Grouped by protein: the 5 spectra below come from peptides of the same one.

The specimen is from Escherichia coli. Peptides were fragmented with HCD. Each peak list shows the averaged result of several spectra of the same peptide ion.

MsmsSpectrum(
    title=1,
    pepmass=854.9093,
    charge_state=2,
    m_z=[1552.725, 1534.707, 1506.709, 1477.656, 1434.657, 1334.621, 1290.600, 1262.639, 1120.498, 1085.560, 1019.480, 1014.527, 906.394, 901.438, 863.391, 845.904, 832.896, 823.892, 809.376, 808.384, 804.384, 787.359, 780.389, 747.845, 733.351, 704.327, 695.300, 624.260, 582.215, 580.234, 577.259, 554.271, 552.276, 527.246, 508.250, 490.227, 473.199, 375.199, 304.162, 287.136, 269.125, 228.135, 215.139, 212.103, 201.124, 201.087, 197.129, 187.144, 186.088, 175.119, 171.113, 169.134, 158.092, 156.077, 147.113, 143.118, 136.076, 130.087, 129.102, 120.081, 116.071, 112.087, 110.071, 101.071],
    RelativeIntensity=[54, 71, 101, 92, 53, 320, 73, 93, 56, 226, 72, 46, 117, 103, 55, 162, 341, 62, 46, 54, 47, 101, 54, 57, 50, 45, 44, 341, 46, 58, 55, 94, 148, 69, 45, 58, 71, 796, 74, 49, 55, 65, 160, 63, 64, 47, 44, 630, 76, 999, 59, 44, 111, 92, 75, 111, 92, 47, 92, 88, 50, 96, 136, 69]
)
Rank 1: TISGQDALPNISDAER with a sodium ion in place of a proton (+21.982 Da) (unlocalised)
Estimated confidence: 0.99
Competing matches: none close
Fragment assignments:
mz,ion
101.07,Imm-Q
112.09,Imm-R-NH3
158.09,y1-NH3
175.12,y1
186.09,internal GQ
187.14,a2
197.13,b2-H2O
201.09,internal AE
201.12,internal IS
212.10,internal PN
215.14,b2
228.14,internal NI
287.14,y2-NH3
304.16,y2
375.20,y3
473.20,y4-NH3
490.23,y4
527.25,internal PNISD
577.26,y5
624.26,b6
695.30,b7
704.33,y13++
747.85,y14++
780.39,a8
787.36,y7-NH3
804.38,y7
808.38,b8
809.38,b8 13C
845.90,precursor-H2O++
901.44,y8
1014.53,y9
1019.48,b10
1085.56,y10
1334.62,b13
1477.66,y14-NH3
1506.71,a15
1534.71,b15

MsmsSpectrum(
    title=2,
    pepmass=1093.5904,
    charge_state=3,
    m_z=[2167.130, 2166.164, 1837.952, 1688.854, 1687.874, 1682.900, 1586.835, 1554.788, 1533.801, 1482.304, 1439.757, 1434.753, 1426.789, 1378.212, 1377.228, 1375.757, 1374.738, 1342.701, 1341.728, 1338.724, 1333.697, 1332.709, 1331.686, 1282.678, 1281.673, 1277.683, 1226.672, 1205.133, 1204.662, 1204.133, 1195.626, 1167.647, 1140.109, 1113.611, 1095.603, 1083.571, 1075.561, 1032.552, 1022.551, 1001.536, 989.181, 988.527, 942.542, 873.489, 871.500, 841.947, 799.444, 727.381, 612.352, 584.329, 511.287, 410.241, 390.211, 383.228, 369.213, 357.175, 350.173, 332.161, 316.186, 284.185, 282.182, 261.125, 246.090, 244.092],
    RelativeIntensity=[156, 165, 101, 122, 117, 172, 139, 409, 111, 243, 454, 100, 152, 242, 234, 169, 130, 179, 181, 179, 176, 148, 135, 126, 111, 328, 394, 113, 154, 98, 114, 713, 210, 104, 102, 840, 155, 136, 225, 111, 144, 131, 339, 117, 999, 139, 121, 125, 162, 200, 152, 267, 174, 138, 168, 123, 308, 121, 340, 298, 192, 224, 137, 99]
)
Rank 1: TITPIAQFQIPC(+57.02)LIKN(+0.98)TGNPQAPGTLIGASR
Estimated confidence: 0.98
Competing matches: none close
Fragment assignments:
mz,ion
282.18,internal PIA
316.19,b3
369.21,internal PGTL
383.23,internal TPIA
390.21,y4
410.24,internal PIAQ
584.33,y12++
612.35,internal PC(+57.02)LIK
727.38,internal PC(+57.02)LIKN(+0.98)
841.95,y17++
871.50,y9
942.54,y10
988.53,y28+++
1083.57,y21++
1095.60,b10-H2O
1113.61,b10
1140.11,y22++
1167.65,y12
1195.63,b22-H2O++
1204.13,y23++
1204.66,b22++
1277.68,y24++
1281.67,y13
1282.68,y13 13C
1332.71,y25-H2O++
1338.72,y14
1341.73,y25++
1377.23,y26++
1439.76,y15
1482.30,y28++
1554.79,y16
1682.90,y17
2166.16,y21

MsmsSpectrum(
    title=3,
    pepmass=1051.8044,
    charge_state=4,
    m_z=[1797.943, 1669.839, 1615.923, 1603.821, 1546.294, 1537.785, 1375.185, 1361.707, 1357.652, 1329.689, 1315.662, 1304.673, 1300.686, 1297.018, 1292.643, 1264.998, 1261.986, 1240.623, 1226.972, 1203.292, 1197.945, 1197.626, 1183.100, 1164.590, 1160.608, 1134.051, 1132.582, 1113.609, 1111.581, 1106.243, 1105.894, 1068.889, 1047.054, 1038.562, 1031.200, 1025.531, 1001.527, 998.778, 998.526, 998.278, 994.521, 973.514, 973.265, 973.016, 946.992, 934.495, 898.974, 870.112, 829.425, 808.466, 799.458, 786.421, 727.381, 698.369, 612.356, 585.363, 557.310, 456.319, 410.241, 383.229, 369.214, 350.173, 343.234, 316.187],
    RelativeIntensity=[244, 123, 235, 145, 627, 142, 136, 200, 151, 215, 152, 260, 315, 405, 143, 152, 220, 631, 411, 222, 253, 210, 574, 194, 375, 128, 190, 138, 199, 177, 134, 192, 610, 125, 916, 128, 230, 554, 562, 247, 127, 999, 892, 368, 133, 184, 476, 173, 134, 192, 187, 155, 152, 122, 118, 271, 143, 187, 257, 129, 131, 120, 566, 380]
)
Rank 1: TITPIAQFQIPC(+57.02)LIKN(+0.98)TGNPQAPGTLIGASRDEDELPVK
Estimated confidence: 0.95
Competing matches: none close
Fragment assignments:
mz,ion
316.19,b3
343.23,y3
369.21,internal PGTL
383.23,internal TPIA
410.24,internal PIAQ
456.32,y4
557.31,internal PIAQF
585.36,y5
612.36,internal PC(+57.02)LIK
698.37,y20+++
727.38,internal PC(+57.02)LIKN(+0.98)
829.43,y7
870.11,y25+++
898.97,y17++
934.50,y18++
973.02,y36++++
973.27,y36++++ 13C
973.51,y36++++ 13C2
998.28,y37++++
998.53,y19++
1031.20,y29+++
1047.05,y20++
1068.89,y30+++
1111.58,y31+++
1132.58,y22++
1160.61,y32+++
1183.10,y23++
1203.29,y33+++
1226.97,y34+++
1240.62,y24++
1297.02,y36+++
1304.67,y25++
1315.66,y12
1537.79,y29-NH3++
1546.29,y29++

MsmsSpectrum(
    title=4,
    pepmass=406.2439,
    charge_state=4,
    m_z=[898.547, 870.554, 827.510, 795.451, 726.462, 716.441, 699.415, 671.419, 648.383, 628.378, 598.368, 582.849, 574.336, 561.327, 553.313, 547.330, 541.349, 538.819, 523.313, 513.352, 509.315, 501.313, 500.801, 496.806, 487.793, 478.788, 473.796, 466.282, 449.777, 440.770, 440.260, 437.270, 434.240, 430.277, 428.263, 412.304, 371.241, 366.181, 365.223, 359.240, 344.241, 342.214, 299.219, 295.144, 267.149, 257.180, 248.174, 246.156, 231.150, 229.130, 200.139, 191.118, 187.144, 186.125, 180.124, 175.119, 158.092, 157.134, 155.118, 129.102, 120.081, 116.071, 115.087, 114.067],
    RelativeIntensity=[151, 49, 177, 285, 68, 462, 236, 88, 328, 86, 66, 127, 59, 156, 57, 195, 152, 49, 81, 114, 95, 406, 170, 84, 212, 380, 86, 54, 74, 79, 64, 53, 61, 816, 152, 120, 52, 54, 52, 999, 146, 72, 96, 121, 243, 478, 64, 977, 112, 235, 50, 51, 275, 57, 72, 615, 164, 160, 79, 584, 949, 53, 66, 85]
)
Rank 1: TLRGISAKFFAALAR
Estimated confidence: 0.99
Competing matches: none close
Fragment assignments:
mz,ion
120.08,Imm-F
158.09,y1-NH3
175.12,y1
180.12,y3++
186.13,b3++
187.14,a2
200.14,internal AK
229.13,y2-NH3
246.16,y2
267.15,internal FF-CO
295.14,internal FF
342.21,y3-NH3
359.24,y3
366.18,internal FFA
371.24,b3
428.26,b4
430.28,y4
434.24,internal SAKF
478.79,b9-H2O++
487.79,b9++
501.31,y5
513.35,a5
541.35,b5
561.33,b10++
628.38,b6
648.38,y6
671.42,a7
699.42,b7
795.45,y7
827.51,b8

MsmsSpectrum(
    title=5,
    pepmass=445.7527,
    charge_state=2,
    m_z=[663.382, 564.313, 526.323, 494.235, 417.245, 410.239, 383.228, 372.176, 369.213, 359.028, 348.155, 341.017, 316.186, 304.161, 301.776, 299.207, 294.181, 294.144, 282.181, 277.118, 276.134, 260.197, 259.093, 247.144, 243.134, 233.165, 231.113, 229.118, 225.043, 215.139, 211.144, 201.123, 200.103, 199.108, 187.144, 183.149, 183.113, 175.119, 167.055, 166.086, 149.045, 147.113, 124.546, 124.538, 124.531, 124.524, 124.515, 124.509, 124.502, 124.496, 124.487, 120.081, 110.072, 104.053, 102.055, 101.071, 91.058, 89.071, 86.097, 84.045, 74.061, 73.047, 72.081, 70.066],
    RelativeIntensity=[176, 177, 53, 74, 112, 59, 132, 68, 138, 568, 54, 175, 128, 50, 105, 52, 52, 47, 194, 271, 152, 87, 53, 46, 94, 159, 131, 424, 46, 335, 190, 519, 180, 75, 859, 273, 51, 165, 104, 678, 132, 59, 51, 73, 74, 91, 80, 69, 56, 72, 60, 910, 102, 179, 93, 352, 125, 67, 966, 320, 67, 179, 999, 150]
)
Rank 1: TITPIAQF
Estimated confidence: 0.99
Competing matches: none close
Fragment assignments:
mz,ion
70.07,Imm-P
74.06,a1
84.05,Imm-Q-NH3
86.10,Imm-L/I
101.07,Imm-Q
120.08,Imm-F
166.09,y1
187.14,a2
215.14,b2
276.13,y2-H2O
277.12,y2-NH3
282.18,internal PIA
294.14,y2
316.19,b3
348.16,y3-NH3
383.23,internal TPIA
410.24,internal PIAQ
526.32,b5

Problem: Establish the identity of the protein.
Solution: Bifunctional aspartokinase/homoserine dehydrogenase 1 (thrA, P00561).

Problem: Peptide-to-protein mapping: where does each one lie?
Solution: TISGQDALPNISDAER (54-69), TITPIAQF (269-276), TITPIAQFQIPCLIKNTGNPQAPGTLIGASR (269-299), TITPIAQFQIPCLIKNTGNPQAPGTLIGASRDEDELPVK (269-307), TLRGISAKFFAALAR (408-422).

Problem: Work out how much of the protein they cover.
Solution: 9% of the sequence (70 out of 820 residues).